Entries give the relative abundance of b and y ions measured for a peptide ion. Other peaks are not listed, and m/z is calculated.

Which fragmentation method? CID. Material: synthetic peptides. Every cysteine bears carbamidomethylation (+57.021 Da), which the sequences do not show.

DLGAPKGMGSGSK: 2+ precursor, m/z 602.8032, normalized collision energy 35
229.118  13.0 <b2>; 234.145  0.9 <y2>; 286.140  31.8 <b3>; 291.166  1.8 <y3>; 312.145  1.3 <y7++>; 320.177  0.1 <b7++>; 357.177  13.7 <b4>; 376.192  1.9 <y8++>; 378.198  1.6 <y4>; 414.208  1.1 <b9++>;
424.718  23.5 <y9++>; 435.220  4.1 <y5>; 454.230  1.0 <b5>; 460.237  7.9 <y10++>; 486.234  0.4 <b11++>; 488.748  48.2 <y11++>; 529.750  3.8 <b12++>; 545.290  79.7 <y12++>; 566.260  2.8 <y6>; 582.325  2.1 <b6>;
623.282  17.9 <y7>; 639.346  0.7 <b7>; 751.377  4.6 <y8>; 770.387  2.4 <b8>; 827.408  0.8 <b9>; 848.429  100.0 <y9>; 914.440  1.9 <b10>; 919.467  3.2 <y10>; 971.461  1.2 <b11>; 976.488  13.8 <y11>;
1058.494  3.0 <b12>; 1089.572  0.1 <y12>

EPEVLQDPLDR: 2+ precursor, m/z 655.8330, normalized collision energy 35
227.103  0.5 <b2>; 290.146  5.2 <y2>; 356.145  0.4 <b3>; 372.188  0.9 <y6++>; 403.230  1.8 <y3>; 428.730  1.2 <y7++>; 455.214  2.3 <b4>; 478.264  4.2 <y8++>; 500.283  63.0 <y4>; 542.785  7.3 <y9++>;
568.298  5.4 <b5>; 591.312  2.7 <y10++>; 615.310  98.4 <y5>; 696.356  4.1 <b6>; 743.368  100.0 <y6>; 811.383  8.8 <b7>; 856.452  97.9 <y7>; 955.521  8.0 <y8>; 1021.520  0.3 <b9>; 1084.563  1.5 <y9>;
1136.547  1.8 <b10>; 1181.616  0.4 <y10>

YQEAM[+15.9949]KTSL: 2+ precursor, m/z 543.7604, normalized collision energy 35
219.134  14.1 <y2>; 292.129  46.5 <b2>; 298.160  0.3 <y5++>; 320.182  2.2 <y3>; 333.678  0.5 <y6++>; 384.173  1.6 <b6++>; 398.199  0.6 <y7++>; 421.172  16.3 <b3>; 434.697  6.7 <b7++>; 448.277  11.4 <y4>;
462.229  7.8 <y8++>; 478.213  28.5 <b8++>; 492.209  6.0 <b4>; 595.312  10.7 <y5>; 639.244  10.1 <b5>; 666.349  30.6 <y6>; 767.339  7.7 <b6>; 795.392  100.0 <y7>; 868.387  29.1 <b7>; 923.450  1.5 <y8>;
955.419  8.6 <b8>

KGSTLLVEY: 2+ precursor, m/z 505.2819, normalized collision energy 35
182.081  38.5 <y1>; 186.124  0.1 <b2>; 273.156  0.2 <b3>; 300.689  0.2 <b6++>; 311.124  27.8 <y2>; 350.224  4.1 <b7++>; 374.203  0.9 <b4>; 410.192  13.1 <y3>; 414.745  14.9 <b8++>; 487.287  11.9 <b5>;
523.276  5.3 <y4>; 600.372  23.8 <b6>; 636.360  1.0 <y5>; 699.440  93.7 <b7>; 737.408  0.3 <y6>; 824.440  0.1 <y7>; 828.483  100.0 <b8>; 881.461  0.1 <y8>